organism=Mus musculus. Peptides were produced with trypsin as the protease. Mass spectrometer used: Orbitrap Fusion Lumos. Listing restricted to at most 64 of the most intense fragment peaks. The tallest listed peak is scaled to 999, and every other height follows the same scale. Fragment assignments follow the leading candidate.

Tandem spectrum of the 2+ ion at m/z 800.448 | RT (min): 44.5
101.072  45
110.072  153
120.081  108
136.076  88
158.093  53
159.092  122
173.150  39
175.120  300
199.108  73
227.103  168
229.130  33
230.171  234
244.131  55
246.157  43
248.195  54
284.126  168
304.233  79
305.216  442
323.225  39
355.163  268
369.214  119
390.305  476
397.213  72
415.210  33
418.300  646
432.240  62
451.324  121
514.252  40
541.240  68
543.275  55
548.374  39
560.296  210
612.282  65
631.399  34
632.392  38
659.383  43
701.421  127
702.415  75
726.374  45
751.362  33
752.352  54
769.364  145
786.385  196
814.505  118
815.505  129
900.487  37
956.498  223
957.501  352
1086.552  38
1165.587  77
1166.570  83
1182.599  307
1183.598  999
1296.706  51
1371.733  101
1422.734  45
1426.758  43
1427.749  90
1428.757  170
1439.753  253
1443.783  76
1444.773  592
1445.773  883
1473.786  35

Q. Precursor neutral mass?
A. Subtract 1.00728 from the m/z and multiply the result by 2: 1598.881 Da.

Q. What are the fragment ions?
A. y1 (175.120); y2 (246.157); y3 (432.240); y4 (560.296); y6 (786.385); y8 (956.498); y9++ (543.275); y10 (1182.599); b1 (418.300); b4 (701.421); b5 (814.505); y1-NH3 (158.093); y2-NH3 (229.130); y3-NH3 (415.210); y6-NH3 (769.364); a1 (390.305); int(PEG) (284.126); int(PEQ) (355.163); int(PEGI) (397.213); int(PEQW) (541.240); int(PEQWA) (612.282); Imm-Q (101.072); Imm-W (159.092); intact tag (305.216)

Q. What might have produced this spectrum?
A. (+304.21)-LPEGIPEQWAR 0.99